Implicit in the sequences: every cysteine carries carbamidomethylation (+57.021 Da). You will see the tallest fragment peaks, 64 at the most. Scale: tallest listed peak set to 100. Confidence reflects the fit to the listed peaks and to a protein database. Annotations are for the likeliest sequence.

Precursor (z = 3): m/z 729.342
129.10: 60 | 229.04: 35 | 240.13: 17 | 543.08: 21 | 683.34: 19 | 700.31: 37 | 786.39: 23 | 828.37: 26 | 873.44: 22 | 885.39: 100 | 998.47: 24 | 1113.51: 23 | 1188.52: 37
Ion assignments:
700.31	y5
828.37	y7
885.39	y8
998.47	y9
1113.51	y10
786.39	b8
873.44	b9
1188.52	b12
Assignment: KAATGEEVSAEDLGGADLHCR
Posterior probability: 90%
Molecular formula: C88H144N28O35S; Theoretical neutral mass: 2185.0070 Da; Explained intensity: 66%; Cleavages seen: 7 of 20; From protein: Methylcrotonoyl-CoA carboxylase beta chain, mitochondrial (MCCC2, Q9HCC0); Protein positions: 248-268; Precursor neutral mass: 2185.004 Da; Order not shown by the fragments: K1-V8, A10-E11, G15-A16, D17-R21

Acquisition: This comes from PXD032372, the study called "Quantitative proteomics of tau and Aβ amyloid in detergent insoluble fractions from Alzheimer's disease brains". Sample species: Homo sapiens. Recorded for this sample: material: frontal cortex; clinical group: Alzheimer's disease. The digesting enzyme was Lys-N. Which instrument and fragmentation? Orbitrap Eclipse and HCD.